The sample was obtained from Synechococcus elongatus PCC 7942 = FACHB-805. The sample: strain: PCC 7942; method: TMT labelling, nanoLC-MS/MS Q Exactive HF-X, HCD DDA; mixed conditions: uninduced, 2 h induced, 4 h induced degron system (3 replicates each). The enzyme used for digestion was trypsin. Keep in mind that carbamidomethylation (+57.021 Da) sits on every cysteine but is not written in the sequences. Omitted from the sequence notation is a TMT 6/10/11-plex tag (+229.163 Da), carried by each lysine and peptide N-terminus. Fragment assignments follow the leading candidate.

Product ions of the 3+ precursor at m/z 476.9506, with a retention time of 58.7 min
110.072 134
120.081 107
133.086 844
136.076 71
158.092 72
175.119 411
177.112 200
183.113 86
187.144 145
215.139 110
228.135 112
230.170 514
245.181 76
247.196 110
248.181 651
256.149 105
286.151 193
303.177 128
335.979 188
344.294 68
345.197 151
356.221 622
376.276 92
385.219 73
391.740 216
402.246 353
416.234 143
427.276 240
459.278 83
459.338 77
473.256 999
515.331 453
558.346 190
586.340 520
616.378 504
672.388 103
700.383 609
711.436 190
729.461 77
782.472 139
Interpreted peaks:
  175.119 y1+ +R
  303.177 y2+ +Q
  402.246 y3+ +V
  515.331 y4+ +L
  616.378 y5+ +T
  729.461 y6+ +L
  345.197 b1+ +D
  416.234 b2+ +A
  473.256 b3+ +G
  586.340 b4+ +L
  700.383 b5+ +N
  158.092 y1-NH3+
  286.151 y2-NH3+
  385.219 y3-NH3+
  558.346 a4+
  672.388 a5+
  187.144 LT-CO internal
  215.139 LT internal
  228.135 LN internal
  230.170 whole tag
Candidate: DAGLNLTLVQR
Match confidence: very high
PTMs: only the fixed ones | Theoretical neutral mass: 1427.8299 Da | Precursor mass error: +0.0 ppm | From protein: Branched-chain amino-acid ABC transport system periplasmic binding protein (SEA0029, Q935X0) | Location: 202-212 | Order not fixed by the main ion series: none